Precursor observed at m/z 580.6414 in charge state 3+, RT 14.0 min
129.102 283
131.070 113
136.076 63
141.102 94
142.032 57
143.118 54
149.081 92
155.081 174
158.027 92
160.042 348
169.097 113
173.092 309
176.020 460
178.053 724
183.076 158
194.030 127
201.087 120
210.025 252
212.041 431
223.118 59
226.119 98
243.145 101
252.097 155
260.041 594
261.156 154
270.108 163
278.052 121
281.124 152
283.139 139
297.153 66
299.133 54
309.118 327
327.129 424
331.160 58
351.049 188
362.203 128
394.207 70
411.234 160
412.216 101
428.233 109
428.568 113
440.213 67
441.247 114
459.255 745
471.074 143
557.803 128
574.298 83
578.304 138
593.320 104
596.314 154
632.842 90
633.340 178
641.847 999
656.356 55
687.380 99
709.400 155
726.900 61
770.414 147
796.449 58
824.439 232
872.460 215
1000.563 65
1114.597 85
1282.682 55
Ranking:
1. EASGLPANKYLHPTGGK, secure, 99%
Elemental formula: C77H122N22O24
Explained intensity: 52%
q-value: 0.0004
Organism: Mus musculus
Peak labels:
* 129.102 = y1-H2O
* 136.076 = Imm-Y
* 141.102 = int(PA-CO)
* 169.097 = int(PA)
* 173.092 = a2
* 183.076 = b2-H2O
* 201.087 = b2
* 243.145 = y3-H2O
* 261.156 = y3
* 270.108 = b3-H2O
* 283.139 = int(PAN)
* 327.129 = b4-H2O
* 362.203 = y4
* 411.234 = int(PANK)
* 440.213 = b5-H2O
* 441.247 = y5-H2O
* 459.255 = y5
* 557.803 = y10++
* 574.298 = int(PANKY)
* 578.304 = y6-H2O
* 593.320 = y11++
* 596.314 = y6
* 632.842 = y12-H2O++
* 633.340 = y12-NH3++
* 641.847 = y12++
* 687.380 = int(PANKYL)
* 709.400 = y7
* 726.900 = y14++
* 770.414 = y15++
* 872.460 = y8
* 1000.563 = y9
* 1114.597 = y10
* 1282.682 = y12

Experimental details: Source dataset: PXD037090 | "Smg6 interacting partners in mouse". The specimen is from Mus musculus. Proteolysis: trypsin. Fragment spectra were generated by HCD and measured on LTQ Orbitrap Elite.